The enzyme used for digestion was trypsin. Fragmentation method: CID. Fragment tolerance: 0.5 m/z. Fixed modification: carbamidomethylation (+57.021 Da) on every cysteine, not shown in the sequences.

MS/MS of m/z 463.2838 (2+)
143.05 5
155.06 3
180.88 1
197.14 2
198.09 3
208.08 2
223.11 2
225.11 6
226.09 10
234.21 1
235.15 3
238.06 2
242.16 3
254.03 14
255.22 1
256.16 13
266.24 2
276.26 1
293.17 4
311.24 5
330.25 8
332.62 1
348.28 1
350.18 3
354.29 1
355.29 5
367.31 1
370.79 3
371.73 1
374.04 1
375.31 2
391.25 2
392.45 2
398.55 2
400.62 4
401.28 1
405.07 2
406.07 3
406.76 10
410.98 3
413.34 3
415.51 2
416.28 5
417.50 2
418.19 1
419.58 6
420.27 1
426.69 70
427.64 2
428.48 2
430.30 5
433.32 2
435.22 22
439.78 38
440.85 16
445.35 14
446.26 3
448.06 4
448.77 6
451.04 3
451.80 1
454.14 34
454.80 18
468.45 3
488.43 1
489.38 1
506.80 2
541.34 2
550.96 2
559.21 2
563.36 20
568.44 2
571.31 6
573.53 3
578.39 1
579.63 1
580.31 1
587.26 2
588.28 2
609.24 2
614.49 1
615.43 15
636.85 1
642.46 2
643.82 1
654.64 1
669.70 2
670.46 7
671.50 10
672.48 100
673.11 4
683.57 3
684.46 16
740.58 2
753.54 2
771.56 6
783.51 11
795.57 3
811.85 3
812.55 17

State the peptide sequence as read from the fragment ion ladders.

Precursor record: m/z 463.2838 | charge 2+ | neutral mass 924.553 Da.

y series, C-terminal residue first, counted from water plus a proton (19.018):
y? 155.06: +136.04 = unidentified residues
y? 254.03: +98.97 = V
y? 355.29: +101.26 = T
y? 426.69: +71.40 = A
y? 670.46: +243.77 = perhaps D + E, or F + P, or L/I + M, or M(+15.99) + P (order unknown)
y? 812.55: +142.09 = a gap consistent with A + A
From: last y ion; to: whole peptide (MH+); difference: 113.01 = L/I

Reading the b ions from the N-terminus, with a proton (1.007) as the start:
b? 256.16: +255.15 = perhaps R + V (order unknown)
b? 571.31: +315.15 = perhaps E + W (order unknown)
b? 672.48: +101.17 = T
b? 771.56: +99.08 = V
Final b -> MH+ less water: 135.99 = unidentified residues

The steps fix L<gap 142.09><gap 243.77>ATV<gap 136.04>, where a mass stands for residues that they leave open. Any L could be I.

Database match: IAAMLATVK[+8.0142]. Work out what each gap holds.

142.09: AA, 142.074 by calculation
243.77: ML, 244.125 by calculation
136.04: K[+8.0142], 136.109 by calculation
The whole peptide comes to 924.556 Da, against 924.553 measured.

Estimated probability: 0.90
Peak assignments:
y1	155.06
y2	254.03
b3	256.16
y3	355.29
y8^2	406.76
y4	426.69
y4 isotope	427.64
prec-H2O^2	454.14
b6	571.31
y6	670.46
b7	672.48
b8-H2O	753.54
b8	771.56
y8-NH3	795.57
y8	812.55